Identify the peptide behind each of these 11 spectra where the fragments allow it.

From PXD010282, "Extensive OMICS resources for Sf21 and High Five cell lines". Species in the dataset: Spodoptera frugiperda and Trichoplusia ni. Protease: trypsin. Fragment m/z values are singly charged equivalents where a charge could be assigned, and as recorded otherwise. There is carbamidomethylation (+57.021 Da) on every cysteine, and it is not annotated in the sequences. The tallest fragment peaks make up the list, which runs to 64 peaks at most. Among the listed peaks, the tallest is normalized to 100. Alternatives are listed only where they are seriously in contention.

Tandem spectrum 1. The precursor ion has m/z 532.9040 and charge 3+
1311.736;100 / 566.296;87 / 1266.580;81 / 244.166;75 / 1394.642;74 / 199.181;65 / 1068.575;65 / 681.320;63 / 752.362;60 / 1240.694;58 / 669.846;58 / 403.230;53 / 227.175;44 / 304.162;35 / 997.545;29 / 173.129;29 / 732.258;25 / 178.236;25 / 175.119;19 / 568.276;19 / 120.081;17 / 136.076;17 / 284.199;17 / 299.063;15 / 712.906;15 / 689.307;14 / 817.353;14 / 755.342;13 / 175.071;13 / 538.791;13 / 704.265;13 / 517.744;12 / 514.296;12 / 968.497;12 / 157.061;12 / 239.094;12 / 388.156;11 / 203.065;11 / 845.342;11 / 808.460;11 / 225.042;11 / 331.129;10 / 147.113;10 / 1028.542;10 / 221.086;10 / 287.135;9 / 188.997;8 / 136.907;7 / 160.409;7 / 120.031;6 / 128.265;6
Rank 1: no peptide assigned

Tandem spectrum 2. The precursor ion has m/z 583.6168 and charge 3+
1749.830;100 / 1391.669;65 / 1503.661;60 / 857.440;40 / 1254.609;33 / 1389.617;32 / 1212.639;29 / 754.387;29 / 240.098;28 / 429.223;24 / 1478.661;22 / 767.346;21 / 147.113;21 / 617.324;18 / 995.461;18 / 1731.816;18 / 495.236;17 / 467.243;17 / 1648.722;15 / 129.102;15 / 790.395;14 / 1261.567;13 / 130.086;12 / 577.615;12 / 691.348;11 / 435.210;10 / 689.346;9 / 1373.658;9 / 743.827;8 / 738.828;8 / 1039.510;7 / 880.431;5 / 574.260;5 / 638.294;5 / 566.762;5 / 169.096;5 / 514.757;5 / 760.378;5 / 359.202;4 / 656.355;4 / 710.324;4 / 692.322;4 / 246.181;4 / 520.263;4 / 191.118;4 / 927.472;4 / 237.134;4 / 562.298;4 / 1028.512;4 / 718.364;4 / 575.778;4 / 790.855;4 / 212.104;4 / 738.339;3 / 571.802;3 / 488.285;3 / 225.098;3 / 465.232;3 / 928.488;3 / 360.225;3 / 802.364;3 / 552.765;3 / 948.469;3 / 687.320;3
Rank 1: [-18.0106]-EFVHSQGLDHEQNVK 70% or none of these 30%
Peak assignments:
y12	1391.669
b13	1503.661
y11	1254.609
b12	1389.617
y6	754.387
b7	767.346
y1	147.113
y5	617.324
b9	995.461
b4	495.236
a4	467.243
y1-18	129.102
b11	1261.567
y1-17	130.086
prec-18^3	577.615
y7^2	435.210
y12-18	1373.658
b13-17^2	743.827
y9	1039.510
b8	880.431
b10^2	566.762
b6	710.324
b6-18	692.322
y2	246.181
y9^2	520.263
int. VH	237.134
y10-17^2	575.778
y4	488.285
int. HS	225.098
y3	360.225

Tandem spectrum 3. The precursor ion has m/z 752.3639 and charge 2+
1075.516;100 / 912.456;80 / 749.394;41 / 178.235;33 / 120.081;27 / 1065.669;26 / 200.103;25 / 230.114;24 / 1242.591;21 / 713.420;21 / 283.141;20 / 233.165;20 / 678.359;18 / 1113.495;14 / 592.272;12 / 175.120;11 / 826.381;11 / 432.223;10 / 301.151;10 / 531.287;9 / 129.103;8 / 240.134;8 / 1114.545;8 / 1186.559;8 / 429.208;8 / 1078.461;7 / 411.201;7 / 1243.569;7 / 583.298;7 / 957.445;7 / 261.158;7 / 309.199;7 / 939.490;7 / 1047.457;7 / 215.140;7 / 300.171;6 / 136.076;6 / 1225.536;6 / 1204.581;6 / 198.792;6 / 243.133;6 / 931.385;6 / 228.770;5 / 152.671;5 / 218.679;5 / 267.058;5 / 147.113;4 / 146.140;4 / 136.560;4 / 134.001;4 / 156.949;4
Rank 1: [+43.0058]-GVTQYYAFVQER 85% or none of these 15%
PTMs: carbamylation on the N-terminus
Residues the ladder does not order: G1-V2, Q10-E11
Peak assignments:
y8	1075.516
y7	912.456
y6	749.394
imm F	120.081
b2	200.103
int. TQ	230.114
b3-18	283.141
y5	678.359
b5	592.272
y1	175.120
b7	826.381
y3	432.223
b3	301.151
y4	531.287
y9-17	1186.559
b4	429.208
b4-18	411.201
imm Y	136.076

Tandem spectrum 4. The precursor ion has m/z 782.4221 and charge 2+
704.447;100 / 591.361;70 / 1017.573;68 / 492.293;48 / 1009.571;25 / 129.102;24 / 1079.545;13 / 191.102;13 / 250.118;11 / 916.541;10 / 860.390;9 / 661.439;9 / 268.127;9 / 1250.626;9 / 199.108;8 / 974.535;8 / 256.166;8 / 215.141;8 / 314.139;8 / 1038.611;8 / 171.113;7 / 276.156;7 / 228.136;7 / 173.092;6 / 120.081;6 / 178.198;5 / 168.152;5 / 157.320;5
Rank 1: [+43.0058]-VIVHVLPDTPTSATA 90%
PTMs: carbamylation on the N-terminus
Residues the ladder does not order: V1-I2, V3-H4, P7-T9, P10-A13, T14-A15
Peak assignments:
b6	704.447
b5	591.361
b9	1017.573
b4	492.293
y2	191.102
int. TP	199.108
b2	256.166
int. TP-28	171.113
y2-18	173.092

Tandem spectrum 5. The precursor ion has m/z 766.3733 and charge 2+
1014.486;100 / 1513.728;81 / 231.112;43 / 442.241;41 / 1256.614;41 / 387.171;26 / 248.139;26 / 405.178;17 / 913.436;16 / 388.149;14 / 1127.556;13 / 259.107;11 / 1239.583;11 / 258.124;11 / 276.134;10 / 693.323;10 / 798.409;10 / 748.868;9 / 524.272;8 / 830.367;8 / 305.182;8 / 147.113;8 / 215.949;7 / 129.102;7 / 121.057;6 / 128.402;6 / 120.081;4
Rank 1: QFEITN[+0.9840]NLEHTGK 90% or QFEITNN[+0.9840]LEHTGK 10%
These differ only in where the modification sits.
PTMs: deamidation on N6
Protein: Nucleobindin-2 isoform X1 (LOC113493950, A0A7E5VHL9)
Residues: 111-123
Residues the ladder does not order: Q1-F2, N7-E9, T11-G12
Peak assignments under the best match:
y9	1014.486
y4	442.241
y11	1256.614
b3-18	387.171
a2	248.139
b3	405.178
y8	913.436
b3-17	388.149
y10	1127.556
b2-17	259.107
y11-17	1239.583
b2-18	258.124
b2	276.134
b12^2	693.323
y7	798.409
b7-18	830.367
y3	305.182
y1	147.113
y1-18	129.102
imm F	120.081

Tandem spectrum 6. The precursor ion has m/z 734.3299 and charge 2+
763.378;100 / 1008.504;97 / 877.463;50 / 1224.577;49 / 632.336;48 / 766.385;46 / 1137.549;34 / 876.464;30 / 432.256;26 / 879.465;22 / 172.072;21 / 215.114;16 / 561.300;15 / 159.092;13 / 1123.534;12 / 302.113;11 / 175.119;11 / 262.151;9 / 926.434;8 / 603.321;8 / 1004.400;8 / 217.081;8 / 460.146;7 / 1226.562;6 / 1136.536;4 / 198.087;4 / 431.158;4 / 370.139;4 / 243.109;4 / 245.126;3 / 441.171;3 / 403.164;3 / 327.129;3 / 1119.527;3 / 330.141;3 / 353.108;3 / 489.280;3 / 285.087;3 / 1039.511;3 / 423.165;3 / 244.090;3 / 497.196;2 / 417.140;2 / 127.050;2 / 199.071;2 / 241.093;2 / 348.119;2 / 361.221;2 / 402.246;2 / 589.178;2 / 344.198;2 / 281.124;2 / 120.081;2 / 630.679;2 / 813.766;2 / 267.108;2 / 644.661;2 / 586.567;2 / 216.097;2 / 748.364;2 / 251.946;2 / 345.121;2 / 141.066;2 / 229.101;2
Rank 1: [+43.0058]-DWDEIYNSAGVR 85% or none of these 15%
PTMs: carbamylation on the N-terminus
Protein: glutamate synthase (NADH) (LOC113502498, A0A7E5WIC2)
Residues: 1575-1586
Residues the ladder does not order: D1-W2, A9-V11
Peak assignments:
y9	1008.504
y7	766.385
y8	879.465
imm W	159.092
y10	1123.534
y1	175.119
y6	603.321
b3	460.146
int. SAG-18	198.087
int. WDE	431.158
int. NSAG	330.141
y5	489.280
y4	402.246
b4	589.178
int. SAG	216.097
y7-18	748.364
b2	345.121

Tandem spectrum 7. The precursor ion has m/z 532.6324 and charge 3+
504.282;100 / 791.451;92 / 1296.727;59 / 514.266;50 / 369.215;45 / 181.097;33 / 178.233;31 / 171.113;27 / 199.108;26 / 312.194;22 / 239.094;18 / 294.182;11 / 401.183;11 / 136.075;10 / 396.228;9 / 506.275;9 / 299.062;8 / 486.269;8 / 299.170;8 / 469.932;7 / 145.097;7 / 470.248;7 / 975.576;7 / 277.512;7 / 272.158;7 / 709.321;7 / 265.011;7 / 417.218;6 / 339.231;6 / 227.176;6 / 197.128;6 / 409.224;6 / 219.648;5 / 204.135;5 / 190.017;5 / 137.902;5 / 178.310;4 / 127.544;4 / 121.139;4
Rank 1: VAQPVATHPPTHALR selected as M+1 30% or none of these 70%
Peak assignments:
y7	791.451
y12	1296.727
int. PVAT	369.215
b2	171.113
b4	396.228
y9-18^2	506.275
b3	299.170
int. VAT	272.158

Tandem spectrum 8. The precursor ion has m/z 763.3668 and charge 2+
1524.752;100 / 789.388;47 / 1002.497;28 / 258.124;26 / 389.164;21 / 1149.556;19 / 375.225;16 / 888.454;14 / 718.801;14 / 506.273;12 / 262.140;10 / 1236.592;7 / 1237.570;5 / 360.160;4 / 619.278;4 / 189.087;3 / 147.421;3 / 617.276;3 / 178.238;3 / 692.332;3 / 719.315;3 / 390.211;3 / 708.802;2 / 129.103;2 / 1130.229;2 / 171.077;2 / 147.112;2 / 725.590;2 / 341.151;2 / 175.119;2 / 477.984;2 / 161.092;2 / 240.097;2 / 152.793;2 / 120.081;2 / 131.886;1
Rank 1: TSTSFNVGLNDNTR 99%
PTMs: none
Protein: Microtubule-associated protein Jupiter (LOC113499617, A0A7E5W639)
Residues: 15-28
Specificity: one end was not made by the enzyme
Residues the ladder does not order: T1-S2, G8-L9, N10-D11, N12-T13
Peak assignments:
y7	789.388
y9	1002.497
y10	1149.556
y8	888.454
a3	262.140
y11	1236.592
y5	619.278
b2	189.087
y3	390.211
b2-18	171.077
y1	175.119
a2	161.092
imm F	120.081

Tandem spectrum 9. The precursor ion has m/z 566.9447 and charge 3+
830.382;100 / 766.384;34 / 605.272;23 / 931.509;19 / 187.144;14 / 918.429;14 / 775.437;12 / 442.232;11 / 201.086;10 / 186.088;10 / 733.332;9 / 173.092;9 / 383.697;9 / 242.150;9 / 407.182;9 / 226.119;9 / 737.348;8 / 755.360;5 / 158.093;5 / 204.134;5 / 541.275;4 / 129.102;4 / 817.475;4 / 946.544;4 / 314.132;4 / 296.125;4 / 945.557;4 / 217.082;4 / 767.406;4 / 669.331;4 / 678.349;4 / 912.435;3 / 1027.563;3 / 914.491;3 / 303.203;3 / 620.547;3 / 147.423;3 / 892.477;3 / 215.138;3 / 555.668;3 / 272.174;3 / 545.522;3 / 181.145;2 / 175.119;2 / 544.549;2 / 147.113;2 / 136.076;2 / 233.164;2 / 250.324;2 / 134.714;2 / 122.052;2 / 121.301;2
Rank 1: LQEAPESIPQGEM[+15.9949]PR selected as M+1 99%
PTMs: oxidation on M13
Residues the ladder does not order: L1-Q2, E3-A4, P5-S7, G11-M13
Peak assignments:
y7	830.382
y7-64	766.384
y5	605.272
b4	442.232
int. EA	201.086
int. QG	186.088
y6	733.332
int. EA-28	173.092
b2	242.150
y7-17^2	407.182
int. PQ	226.119
b7-18	737.348
b7	755.360
y1-17	158.093
y5-64	541.275
int. ES	217.082
y6-64	669.331
y2	272.174
y1	175.119

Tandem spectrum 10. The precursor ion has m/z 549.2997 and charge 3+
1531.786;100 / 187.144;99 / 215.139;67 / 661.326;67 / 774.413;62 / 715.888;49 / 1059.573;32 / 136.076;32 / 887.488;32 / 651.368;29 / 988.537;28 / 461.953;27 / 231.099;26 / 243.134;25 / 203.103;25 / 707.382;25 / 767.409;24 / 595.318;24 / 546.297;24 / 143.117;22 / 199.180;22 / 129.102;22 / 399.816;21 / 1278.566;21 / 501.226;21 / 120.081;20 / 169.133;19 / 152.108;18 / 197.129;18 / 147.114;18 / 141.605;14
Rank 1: LTELEATLLDNREK selected as M+1 99%
PTMs: none
Protein: Tyrosine-protein kinase (LOC113492629, A0A7E5VCL8)
Residues: 190-203
Residues the ladder does not order: L4-E5, N11-E13
Peak assignments:
y13	1531.786
a2	187.144
b2	215.139
y5	661.326
y6	774.413
y12^2	715.888
y9	1059.573
y7	887.488
y11^2	651.368
y8	988.537
int. TE	231.099
int. EL	243.134
int. TE-28	203.103
y4	546.297
y1-18	129.102
b2-18	197.129
y1	147.114

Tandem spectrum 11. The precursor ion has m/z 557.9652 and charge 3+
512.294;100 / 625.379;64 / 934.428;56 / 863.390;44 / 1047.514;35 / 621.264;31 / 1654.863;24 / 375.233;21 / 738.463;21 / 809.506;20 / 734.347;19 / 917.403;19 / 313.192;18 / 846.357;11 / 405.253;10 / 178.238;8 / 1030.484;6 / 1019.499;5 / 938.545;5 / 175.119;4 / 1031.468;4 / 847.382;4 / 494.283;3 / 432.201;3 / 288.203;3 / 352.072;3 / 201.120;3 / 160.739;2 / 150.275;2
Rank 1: [+43.0058]-RYEELEAIIHSLR 60% or none of these 40%
Peak assignments:
y4	512.294
y5	625.379
b7	934.428
b6	863.390
b8	1047.514
b4	621.264
y3	375.233
y6	738.463
y7	809.506
b5	734.347
b7-17	917.403
y5^2	313.192
b6-17	846.357
y7^2	405.253
b8-17	1030.484
y8	938.545
y1	175.119
y4-18	494.283
b6^2	432.201
y2	288.203